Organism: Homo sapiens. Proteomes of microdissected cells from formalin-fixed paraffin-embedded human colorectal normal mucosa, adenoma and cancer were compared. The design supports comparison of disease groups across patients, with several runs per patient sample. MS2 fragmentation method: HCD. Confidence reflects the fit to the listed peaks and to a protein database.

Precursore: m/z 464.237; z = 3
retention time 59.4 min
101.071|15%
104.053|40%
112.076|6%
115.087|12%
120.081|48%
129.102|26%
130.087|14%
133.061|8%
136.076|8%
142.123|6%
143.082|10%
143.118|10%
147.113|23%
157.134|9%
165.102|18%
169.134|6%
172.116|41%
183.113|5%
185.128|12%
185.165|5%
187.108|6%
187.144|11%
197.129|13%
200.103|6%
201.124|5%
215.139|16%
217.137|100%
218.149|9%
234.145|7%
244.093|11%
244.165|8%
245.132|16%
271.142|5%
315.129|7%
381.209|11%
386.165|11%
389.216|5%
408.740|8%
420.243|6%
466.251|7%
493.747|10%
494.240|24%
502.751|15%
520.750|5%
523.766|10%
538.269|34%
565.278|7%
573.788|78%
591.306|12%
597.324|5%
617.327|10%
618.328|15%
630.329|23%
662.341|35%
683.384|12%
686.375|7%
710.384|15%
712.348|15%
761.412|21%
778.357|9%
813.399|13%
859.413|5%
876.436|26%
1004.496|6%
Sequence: MLAAQDVAQRC(cam)K
Confidence in the match: very high, 99%
Not ruled out: none
Molecular formula: C56H99N19O18S2; Calculated mass: 1389.6857 Da; Explained intensity: 62%; Backbone bonds with an ion: 9 of 11; Source protein: Small ribosomal subunit protein uS11 (RPS14, P62263); Protein positions: 75-86; Taxon: Homo sapiens; Stretches of unproven order: Q9-C11
Labelled peaks:
101.071|15% "imm. Q"
104.053|40% "imm. M"
112.076|6% "unassigned"
115.087|12% "int. AA-CO"
120.081|48% "unassigned"
129.102|26% "y1-H2O"
130.087|14% "y1-NH3"
133.061|8% "unassigned"
136.076|8% "unassigned"
142.123|6% "unassigned"
143.082|10% "int. AA"
143.118|10% "unassigned"
147.113|23% "y1"
157.134|9% "int. LA-CO"
165.102|18% "unassigned"
169.134|6% "unassigned"
172.116|41% "unassigned"
183.113|5% "unassigned"
185.128|12% "int. LA"
185.165|5% "unassigned"
187.108|6% "unassigned"
187.144|11% "unassigned"
197.129|13% "unassigned"
200.103|6% "int. AQ"
201.124|5% "unassigned"
215.139|16% "unassigned"
217.137|100% "a2"
218.149|9% "unassigned"
234.145|7% "unassigned"
244.093|11% "int. QD"
244.165|8% "unassigned"
245.132|16% "b2"
271.142|5% "int. AAQ"
315.129|7% "int. AQD"
381.209|11% "y6²⁺"
386.165|11% "int. AAQD"
389.216|5% "unassigned"
408.740|8% "unassigned"
420.243|6% "unassigned"
466.251|7% "unassigned"
493.747|10% "y8-H2O²⁺"
494.240|24% "y8-NH3²⁺"
502.751|15% "y8²⁺"
520.750|5% "unassigned"
523.766|10% "unassigned"
538.269|34% "y9²⁺"
565.278|7% "y10-NH3²⁺"
573.788|78% "y10²⁺"
591.306|12% "y4"
597.324|5% "unassigned"
617.327|10% "unassigned"
618.328|15% "unassigned"
630.329|23% "y11²⁺"
662.341|35% "y5"
683.384|12% "unassigned"
686.375|7% "unassigned"
710.384|15% "unassigned"
712.348|15% "unassigned"
761.412|21% "y6"
778.357|9% "unassigned"
813.399|13% "unassigned"
859.413|5% "y7-NH3"
876.436|26% "y7"
1004.496|6% "y8"